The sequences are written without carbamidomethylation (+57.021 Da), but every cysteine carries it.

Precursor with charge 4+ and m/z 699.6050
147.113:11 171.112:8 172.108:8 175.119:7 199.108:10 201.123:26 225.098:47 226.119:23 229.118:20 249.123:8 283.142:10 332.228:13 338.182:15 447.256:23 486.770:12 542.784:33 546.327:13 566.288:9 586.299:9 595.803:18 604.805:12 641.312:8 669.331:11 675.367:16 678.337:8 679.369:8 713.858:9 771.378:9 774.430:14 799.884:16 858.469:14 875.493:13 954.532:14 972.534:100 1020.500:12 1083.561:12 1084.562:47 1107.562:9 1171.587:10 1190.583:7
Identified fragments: 972.534 is y9, 225.098 is b2, 201.123 is int. TV, 226.119 is int. PQ, 447.256 is y4, 229.118 is int. EV, 595.803 is b11-H2O²⁺, 799.884 is b15²⁺, 675.367 is y6, 338.182 is b3, 774.430 is y7, 954.532 is y9-H2O, 858.469 is y8-NH3, 332.228 is y3, 546.327 is y5, 875.493 is y8, 486.770 is y9²⁺, 1083.561 is y10-NH3, 604.805 is b11²⁺, 669.331 is b12-H2O²⁺, 147.113 is y1, 199.108 is int. PT, 283.142 is int. GPQ, 771.378 is b14²⁺, 1107.562 is b10, 713.858 is b13²⁺, 566.288 is b5, 249.123 is int. TF, 679.369 is b6, 641.312 is int. PTVEVN[+0.9840], 171.112 is int. PT-CO, 678.337 is b12²⁺, 1190.583 is b11-H2O
Top hit: SHIEVIHGYATFADGPQPTVEVN[+0.9840]GKK
How sure: 0.80
Could also be: anything else (prob. 0.20)
Precursor neutral mass: 2794.391 Da

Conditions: This sample is of Rattus norvegicus origin. Recorded for this sample: strain: Sprague-Dawley; material: liver; treatment: none (standard diet alone); dose: 0 mg/kg body weight; medium: standard diet; time: 12 weeks. The digest was prepared with trypsin. Spectra from Q Exactive, fragmentation method HCD.